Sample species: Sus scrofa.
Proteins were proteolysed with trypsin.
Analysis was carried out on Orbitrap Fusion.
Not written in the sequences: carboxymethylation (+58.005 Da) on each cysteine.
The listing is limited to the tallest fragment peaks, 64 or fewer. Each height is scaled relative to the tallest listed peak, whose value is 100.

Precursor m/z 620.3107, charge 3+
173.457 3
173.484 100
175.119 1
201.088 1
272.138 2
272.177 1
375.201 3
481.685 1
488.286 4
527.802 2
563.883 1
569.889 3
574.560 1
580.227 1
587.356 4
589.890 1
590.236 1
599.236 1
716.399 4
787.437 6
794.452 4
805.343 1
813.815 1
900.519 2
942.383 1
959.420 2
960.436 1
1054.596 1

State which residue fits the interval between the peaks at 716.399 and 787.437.
gap=71.038; residue=alanine (A); residue mass=71.037

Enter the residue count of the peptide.
The peptide has 16 residues.

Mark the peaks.
y7 = 787.437; y4 = 488.286; y6 = 716.399; y5 = 587.356; y3 = 375.201; y8 = 900.519; b8 = 959.420; y10 2+ = 527.802; b6 = 805.343; a2 = 272.177; y10 = 1054.596; b8-NH3 = 942.383; y1 = 175.119

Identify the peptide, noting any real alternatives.
WLVMCNPGLAEVIAER
Estimated probability: 99%

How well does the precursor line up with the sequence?
By calculation the m/z is 620.3112, which means an error of -0.8 ppm.

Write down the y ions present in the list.
y1, y3, y4, y5, y6, y7, y8 and y10.